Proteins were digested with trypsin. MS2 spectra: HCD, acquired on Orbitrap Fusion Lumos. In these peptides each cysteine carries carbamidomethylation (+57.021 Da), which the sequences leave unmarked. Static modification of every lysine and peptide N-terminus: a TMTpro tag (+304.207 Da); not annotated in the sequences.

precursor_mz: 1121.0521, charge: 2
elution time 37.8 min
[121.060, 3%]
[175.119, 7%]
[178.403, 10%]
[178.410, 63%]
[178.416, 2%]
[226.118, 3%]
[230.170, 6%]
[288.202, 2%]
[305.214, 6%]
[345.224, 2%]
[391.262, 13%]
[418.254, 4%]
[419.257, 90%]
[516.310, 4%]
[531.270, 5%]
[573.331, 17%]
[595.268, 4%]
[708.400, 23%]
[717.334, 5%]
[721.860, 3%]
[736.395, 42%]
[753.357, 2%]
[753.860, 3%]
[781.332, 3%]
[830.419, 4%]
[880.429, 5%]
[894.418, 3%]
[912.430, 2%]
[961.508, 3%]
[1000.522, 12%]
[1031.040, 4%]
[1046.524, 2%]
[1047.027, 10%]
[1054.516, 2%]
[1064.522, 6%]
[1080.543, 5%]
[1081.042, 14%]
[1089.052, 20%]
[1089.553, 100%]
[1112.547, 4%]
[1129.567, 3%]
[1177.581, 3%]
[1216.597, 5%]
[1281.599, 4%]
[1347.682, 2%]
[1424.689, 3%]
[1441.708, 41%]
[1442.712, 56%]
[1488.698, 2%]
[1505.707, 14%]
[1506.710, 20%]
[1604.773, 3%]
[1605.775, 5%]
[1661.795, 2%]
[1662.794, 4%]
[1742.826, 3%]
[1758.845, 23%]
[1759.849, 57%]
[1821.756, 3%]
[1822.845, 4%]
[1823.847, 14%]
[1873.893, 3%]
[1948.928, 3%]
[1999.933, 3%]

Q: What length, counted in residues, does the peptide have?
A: Length: 17 residues.

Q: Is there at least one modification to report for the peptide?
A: Affirmative: oxidation on M15.

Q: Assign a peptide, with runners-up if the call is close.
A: NPGYPQSEGLLGECM[Oxidation]IR - near certain

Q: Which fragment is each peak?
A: 175.12 [y_1]; 288.20 [y_2]; 305.21 [cleaved tag]; 391.26 [a_1]; 419.26 [b_1]; 516.31 [b_2]; 531.27 [y_4-CH4SO]; 573.33 [b_3]; 595.27 [y_4]; 708.40 [a_4]; 717.33 [y_6-CH4SO]; 736.40 [b_4]; 753.36 [y_13(2+)]; 753.86 [y_13(2+) 13C]; 781.33 [y_6]; 830.42 [y_7-CH4SO]; 894.42 [y_7]; 961.51 [b_6]; 1000.52 [y_9-CH4SO]; 1064.52 [y_9]; 1089.05 [p-CH4SO(2+)]; 1112.55 [p-NH3(2+)]; 1129.57 [y_10-CH4SO]; 1177.58 [b_8]; 1216.60 [b_9-H2O]; 1347.68 [b_10]; 1441.71 [y_13-CH4SO]; 1442.71 [y_13-CH4SO 13C]; 1505.71 [y_13]; 1506.71 [y_13 13C]; 1604.77 [y_14-CH4SO]; 1661.80 [y_15-CH4SO]; 1662.79 [y_15-CH4SO 13C]; 1758.85 [y_16-CH4SO]; 1822.85 [y_16]

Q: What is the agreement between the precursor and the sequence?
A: Computed m/z 1121.0518, giving +0.3 ppm error.

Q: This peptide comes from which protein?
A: Endophilin-A2 (SH3GL1, Q99961), residues 83 to 99.